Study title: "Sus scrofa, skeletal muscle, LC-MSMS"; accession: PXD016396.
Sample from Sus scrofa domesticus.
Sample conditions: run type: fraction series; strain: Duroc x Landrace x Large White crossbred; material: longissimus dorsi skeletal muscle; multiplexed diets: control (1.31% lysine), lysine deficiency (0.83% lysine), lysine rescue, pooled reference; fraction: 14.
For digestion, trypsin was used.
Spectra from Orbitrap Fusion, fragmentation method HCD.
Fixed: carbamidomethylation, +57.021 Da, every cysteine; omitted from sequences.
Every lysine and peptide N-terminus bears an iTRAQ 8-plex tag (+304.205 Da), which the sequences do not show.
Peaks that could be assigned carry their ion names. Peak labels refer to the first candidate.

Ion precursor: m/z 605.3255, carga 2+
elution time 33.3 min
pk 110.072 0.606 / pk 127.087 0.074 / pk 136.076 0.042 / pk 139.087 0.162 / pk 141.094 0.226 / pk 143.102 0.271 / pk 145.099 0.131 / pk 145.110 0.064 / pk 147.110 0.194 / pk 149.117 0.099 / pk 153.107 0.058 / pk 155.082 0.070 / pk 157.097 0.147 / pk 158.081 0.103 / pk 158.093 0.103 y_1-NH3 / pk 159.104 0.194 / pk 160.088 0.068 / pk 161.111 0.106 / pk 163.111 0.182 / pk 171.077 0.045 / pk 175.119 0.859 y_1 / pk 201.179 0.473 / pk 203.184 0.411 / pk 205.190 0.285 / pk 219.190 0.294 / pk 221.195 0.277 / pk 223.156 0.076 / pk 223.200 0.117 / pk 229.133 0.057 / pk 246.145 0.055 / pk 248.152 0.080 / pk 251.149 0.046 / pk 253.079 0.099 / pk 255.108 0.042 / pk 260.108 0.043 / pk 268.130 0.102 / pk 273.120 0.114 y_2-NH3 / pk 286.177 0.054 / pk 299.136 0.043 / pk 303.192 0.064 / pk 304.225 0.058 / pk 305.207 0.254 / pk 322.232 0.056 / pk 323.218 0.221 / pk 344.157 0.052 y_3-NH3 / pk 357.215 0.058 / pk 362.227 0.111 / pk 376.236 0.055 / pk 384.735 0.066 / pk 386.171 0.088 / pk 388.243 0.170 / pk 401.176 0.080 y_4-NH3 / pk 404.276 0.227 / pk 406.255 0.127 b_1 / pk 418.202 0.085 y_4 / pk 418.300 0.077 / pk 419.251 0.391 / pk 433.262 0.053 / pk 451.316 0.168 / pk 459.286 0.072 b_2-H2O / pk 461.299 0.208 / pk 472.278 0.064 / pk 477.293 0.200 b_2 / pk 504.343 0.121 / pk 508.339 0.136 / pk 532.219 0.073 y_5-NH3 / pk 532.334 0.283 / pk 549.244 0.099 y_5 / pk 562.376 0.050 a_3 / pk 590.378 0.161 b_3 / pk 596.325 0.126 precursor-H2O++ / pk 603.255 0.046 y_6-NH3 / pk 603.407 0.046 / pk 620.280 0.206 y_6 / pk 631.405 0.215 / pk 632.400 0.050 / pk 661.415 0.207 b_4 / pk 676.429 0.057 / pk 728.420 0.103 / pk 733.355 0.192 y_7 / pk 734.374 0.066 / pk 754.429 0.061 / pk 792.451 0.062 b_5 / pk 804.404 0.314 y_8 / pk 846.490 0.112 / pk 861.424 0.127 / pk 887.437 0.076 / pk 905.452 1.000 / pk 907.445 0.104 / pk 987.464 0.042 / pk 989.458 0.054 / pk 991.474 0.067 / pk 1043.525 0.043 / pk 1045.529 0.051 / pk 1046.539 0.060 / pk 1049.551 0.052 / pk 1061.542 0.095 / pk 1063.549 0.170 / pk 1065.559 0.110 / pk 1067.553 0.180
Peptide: TALAMGADR
Est. probability: 99%
Monoisotopic mass: 1208.6490 Da | Mass error: -10.4 ppm | Bond coverage: 6 of 8